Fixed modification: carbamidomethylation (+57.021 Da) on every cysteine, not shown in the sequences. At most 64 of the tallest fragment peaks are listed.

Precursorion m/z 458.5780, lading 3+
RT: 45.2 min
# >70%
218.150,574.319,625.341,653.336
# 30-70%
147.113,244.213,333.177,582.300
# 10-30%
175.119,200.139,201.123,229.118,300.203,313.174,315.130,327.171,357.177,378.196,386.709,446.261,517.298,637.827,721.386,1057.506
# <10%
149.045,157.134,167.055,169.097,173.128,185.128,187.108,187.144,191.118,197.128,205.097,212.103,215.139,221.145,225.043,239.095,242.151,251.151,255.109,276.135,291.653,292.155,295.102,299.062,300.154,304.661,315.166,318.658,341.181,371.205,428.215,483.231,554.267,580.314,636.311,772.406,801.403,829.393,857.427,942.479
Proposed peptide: VDRPNAFGAIDAK [99%]
Modified residues: none; Molecular formula: C60H96N18O19; Calculated mass: 1372.7099 Da; Precursor mass error: +1.6 ppm; Share of listed intensity explained: 71%; Cleavages seen: 11 of 12; Source protein: Phospholipase B-like (EHI_097630, C4M934); Location: 445-457; Residues the ladder does not order: P4-N5
Peak assignments: 147.113 [y1], 218.150 [y2], 333.177 [y3], 446.261 [y4], 517.298 [y5], 574.319 [y6], 721.386 [y7], 580.314 [y11^2], 637.827 [y12^2], 371.205 [b3], 582.300 [b5], 291.653 [b5^2], 653.336 [b6], 327.171 [b6^2], 857.427 [b8], 200.139 [y2-H2O], 201.123 [y2-NH3], 315.166 [y3-H2O], 636.311 [b6-NH3], 318.658 [b6-NH3^2], 187.108 [a2], 625.341 [a6], 157.134 [internal AI-CO], 185.128 [internal AI], 205.097 [internal FG], 212.103 [internal PN], 229.118 [internal ID], 242.151 [internal GAI], 276.135 [internal AFG], 300.154 [internal AID], 357.177 [internal GAID], 483.231 [internal DRPN]

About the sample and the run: Species of origin: Entamoeba histolytica HM-1:IMSS. Conditions of this sample: strain: HM-1:IMSS; material: trophozoites; genotype: HA-EhRacM overexpression; treatment: DSP crosslinking; medium: BIS medium; extract: anti-HA co-immunoprecipitation eluate. Enzymatic digestion was performed using trypsin. Which instrument? Orbitrap Fusion Lumos.